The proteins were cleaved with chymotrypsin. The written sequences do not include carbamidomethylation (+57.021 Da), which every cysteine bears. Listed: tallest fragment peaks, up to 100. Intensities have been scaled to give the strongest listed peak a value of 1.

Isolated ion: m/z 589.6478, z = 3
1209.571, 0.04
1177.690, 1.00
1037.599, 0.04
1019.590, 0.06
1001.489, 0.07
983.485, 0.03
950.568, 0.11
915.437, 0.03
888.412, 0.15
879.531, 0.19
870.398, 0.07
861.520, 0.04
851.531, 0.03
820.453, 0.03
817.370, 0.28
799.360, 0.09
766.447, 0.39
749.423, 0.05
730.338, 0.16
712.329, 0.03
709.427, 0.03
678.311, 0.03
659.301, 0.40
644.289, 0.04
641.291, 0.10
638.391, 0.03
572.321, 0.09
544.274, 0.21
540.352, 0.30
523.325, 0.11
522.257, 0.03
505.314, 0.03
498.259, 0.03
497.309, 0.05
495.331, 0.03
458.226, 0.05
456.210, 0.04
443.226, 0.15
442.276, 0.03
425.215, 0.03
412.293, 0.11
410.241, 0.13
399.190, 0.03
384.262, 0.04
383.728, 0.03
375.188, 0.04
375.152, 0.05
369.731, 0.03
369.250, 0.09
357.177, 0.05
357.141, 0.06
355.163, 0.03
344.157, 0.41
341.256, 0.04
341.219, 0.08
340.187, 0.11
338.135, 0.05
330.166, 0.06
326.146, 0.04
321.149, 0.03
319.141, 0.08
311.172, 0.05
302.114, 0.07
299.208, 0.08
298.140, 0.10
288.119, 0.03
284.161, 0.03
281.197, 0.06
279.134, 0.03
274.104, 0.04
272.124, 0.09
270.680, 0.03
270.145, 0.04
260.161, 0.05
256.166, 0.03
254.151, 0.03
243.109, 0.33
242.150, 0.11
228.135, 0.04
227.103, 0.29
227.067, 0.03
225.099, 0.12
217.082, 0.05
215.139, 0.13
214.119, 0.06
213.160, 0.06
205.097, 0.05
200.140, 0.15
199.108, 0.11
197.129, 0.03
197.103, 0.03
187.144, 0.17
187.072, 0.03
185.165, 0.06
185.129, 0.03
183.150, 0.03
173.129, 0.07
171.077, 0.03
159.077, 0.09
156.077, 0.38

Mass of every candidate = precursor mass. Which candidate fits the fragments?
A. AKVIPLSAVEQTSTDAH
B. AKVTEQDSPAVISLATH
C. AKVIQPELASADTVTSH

C fits best. For the b and y ions, the match counts are 4 for A, 3 for B and 20 for C.

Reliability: 0.99
Assigned peaks: y1 (156.077); y2 (243.109); y3 (344.157); y4 (443.226); y5 (544.274); y6 (659.301); y7 (730.338); y8 (817.370); y9 (888.412); y10 (1001.489); b2 (200.140); b3 (299.208); b4 (412.293); b5 (540.352); b5^2+ (270.680); b7 (766.447); b7^2+ (383.728); b8 (879.531); b9 (950.568); b10 (1037.599); y2-18 (225.099); y3-18 (326.146); y4-18 (425.215); y6-18 (641.291); y6-18^2+ (321.149); y7-18 (712.329); y8-18 (799.360); y9-18 (870.398); y10-18 (983.485); y12-18 (1209.571); b3-18 (281.197); b5-17 (523.325); b7-17 (749.423); b8-18 (861.520); b10-18 (1019.590); a8 (851.531); int(AS) (159.077); int(LA) (185.129); int(VI-28) (185.165); int(AD) (187.072); int(PE-28) (199.108); int(VI) (213.160); int(DT) (217.082); int(PE) (227.103); int(IQ) (242.150); int(SAD) (274.104); int(ADT) (288.119); int(PEL) (340.187); int(VIQ) (341.219); int(KVI) (341.256); int(QPE) (355.163); int(SADT) (375.152); int(PELAS) (498.259)